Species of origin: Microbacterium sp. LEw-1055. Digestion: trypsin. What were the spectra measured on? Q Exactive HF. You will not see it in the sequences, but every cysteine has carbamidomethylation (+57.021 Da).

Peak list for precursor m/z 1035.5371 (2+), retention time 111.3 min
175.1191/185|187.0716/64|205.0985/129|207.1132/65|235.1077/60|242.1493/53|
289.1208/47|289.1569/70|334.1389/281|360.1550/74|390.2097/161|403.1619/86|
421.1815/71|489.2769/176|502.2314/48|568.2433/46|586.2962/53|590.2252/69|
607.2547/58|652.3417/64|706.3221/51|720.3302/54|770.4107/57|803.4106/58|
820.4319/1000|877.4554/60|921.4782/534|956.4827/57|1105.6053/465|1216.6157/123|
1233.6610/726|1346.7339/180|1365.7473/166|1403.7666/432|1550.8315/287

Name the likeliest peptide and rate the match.
#1 VSFGEFGIQALTPAYVTNR (high)

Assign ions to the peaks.
m/z 175.1191: y1
m/z 390.2097: y3
m/z 489.2769: y4
m/z 652.3417: y5
m/z 820.4319: y7
m/z 921.4782: y8
m/z 1105.6053: y10
m/z 1233.6610: y11
m/z 1346.7339: y12
m/z 1403.7666: y13
m/z 1550.8315: y14
m/z 803.4106: y7-NH3
m/z 502.2314: b5-H2O
m/z 706.3221: b7-H2O
m/z 187.0716: internal GE
m/z 205.0985: internal FG
m/z 207.1132: internal SF-CO
m/z 235.1077: internal SF
m/z 242.1493: internal IQ
m/z 334.1389: internal FGE

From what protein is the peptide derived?
Large ribosomal subunit protein uL16 (rplP, A0A4Y3QIN6, Microbacterium testaceum), residues 27 to 45.

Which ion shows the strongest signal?
m/z 820.4319 is due to y7, that is, the last 7 residues (PAYVTNR), charge 1+.

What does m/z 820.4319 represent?
The ion y7 accounts for m/z 820.4319: the last 7 residues (PAYVTNR), charge 1+.